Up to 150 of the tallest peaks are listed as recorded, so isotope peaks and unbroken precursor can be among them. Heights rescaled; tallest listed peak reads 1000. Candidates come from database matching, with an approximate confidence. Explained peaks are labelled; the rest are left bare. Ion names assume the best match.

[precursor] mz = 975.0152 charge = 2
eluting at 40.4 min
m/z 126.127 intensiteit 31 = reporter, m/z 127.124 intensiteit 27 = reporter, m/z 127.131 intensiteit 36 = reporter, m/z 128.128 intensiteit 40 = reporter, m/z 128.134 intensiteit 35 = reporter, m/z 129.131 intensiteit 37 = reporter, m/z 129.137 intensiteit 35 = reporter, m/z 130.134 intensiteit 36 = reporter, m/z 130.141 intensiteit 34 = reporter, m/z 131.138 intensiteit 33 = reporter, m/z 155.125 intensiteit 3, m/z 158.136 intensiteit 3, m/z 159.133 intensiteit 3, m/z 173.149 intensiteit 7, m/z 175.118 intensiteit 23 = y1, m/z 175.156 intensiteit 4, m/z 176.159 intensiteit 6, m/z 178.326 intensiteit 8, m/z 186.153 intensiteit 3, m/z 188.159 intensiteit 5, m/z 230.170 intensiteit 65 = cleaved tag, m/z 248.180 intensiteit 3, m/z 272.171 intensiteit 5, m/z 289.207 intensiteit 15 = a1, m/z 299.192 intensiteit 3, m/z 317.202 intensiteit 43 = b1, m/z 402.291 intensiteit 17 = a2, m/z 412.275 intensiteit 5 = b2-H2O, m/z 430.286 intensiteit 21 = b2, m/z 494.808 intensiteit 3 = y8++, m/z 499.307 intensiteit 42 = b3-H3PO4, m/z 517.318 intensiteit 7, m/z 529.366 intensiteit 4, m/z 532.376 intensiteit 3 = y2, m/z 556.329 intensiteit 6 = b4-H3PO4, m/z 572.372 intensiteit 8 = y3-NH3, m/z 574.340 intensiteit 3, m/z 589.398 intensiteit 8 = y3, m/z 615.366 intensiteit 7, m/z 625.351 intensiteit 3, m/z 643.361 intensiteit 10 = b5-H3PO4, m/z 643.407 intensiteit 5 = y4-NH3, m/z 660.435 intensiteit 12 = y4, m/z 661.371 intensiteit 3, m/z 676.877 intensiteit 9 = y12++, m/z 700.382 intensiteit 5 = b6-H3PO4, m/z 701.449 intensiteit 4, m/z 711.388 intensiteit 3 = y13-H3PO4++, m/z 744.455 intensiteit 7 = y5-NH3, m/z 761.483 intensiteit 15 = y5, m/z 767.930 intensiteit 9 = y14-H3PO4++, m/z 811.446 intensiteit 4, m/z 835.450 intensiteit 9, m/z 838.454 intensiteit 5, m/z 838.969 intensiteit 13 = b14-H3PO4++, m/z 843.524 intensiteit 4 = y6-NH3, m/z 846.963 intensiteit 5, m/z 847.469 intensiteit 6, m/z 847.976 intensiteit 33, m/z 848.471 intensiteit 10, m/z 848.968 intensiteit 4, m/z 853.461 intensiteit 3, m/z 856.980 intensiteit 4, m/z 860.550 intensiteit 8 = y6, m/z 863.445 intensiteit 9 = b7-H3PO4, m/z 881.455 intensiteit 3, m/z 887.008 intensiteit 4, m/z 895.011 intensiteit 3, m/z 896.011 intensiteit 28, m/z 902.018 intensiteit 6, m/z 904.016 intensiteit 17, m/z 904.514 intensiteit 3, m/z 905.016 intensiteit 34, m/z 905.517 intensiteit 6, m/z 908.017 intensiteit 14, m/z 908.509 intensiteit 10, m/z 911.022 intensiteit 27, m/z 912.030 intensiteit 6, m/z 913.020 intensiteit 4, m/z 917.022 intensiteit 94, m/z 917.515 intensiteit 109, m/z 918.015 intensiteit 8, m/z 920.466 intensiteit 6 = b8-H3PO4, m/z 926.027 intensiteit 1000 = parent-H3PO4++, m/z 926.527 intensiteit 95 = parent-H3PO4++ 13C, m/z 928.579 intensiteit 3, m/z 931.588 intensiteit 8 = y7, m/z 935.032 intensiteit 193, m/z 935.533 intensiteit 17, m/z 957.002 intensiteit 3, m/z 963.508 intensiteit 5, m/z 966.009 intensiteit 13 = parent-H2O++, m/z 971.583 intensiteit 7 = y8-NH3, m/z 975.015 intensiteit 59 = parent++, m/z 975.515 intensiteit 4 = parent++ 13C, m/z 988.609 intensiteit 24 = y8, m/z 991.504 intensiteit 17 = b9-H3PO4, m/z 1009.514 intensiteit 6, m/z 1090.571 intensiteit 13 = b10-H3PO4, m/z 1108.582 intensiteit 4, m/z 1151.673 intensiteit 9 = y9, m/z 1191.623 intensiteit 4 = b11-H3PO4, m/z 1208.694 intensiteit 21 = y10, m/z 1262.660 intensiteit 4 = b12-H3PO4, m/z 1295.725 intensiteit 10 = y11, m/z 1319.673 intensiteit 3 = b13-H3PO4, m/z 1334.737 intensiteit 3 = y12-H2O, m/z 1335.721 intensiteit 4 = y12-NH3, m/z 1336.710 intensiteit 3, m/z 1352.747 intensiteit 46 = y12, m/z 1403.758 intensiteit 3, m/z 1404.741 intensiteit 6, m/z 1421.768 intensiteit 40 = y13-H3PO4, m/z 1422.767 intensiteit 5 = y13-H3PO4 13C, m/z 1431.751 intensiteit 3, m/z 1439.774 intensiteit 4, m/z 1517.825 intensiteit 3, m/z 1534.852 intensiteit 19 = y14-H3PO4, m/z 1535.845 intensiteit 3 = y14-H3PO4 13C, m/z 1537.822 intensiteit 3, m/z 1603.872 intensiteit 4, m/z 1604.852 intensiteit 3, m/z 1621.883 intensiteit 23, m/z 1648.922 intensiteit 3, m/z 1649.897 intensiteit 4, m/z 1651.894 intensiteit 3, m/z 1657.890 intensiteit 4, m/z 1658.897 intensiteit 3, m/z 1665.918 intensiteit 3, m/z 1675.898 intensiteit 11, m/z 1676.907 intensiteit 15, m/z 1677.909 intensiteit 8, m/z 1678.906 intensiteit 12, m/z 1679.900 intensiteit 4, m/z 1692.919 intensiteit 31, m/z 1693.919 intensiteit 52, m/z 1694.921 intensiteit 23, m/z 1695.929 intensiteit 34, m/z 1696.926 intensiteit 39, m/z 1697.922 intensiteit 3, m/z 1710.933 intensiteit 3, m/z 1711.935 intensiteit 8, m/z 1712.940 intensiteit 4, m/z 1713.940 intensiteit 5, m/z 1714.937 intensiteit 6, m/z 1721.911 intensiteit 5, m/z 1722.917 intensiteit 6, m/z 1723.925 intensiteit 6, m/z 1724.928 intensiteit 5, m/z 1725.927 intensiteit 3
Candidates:
1. [TMT6plex]-SLS[Phospho]GSGYGAVTAGK[TMT6plex]R (99%)
Molecular formula: C75[13C]8H140N21[15N]2O28P
Monoisotopic mass: 1948.0185 Da
Error: -1.4 ppm
Matched intensity: 65%
Bond coverage: 14 of 14
Protein's organism: Mus musculus
Observed mass: 1948.016 Da
Residues whose order the peaks leave open: none

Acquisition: Organism of origin: Mus musculus. Sample details: strain: C57BL/6J; material: quadriceps muscle; extract: TiO2 phosphopeptide enrichment (acetyl-lysine flow-through); sex: female; mixed groups: young, aged, aged + Corylin, pooled reference. The proteins underwent trypsin digestion. Data were collected on Orbitrap Fusion Lumos.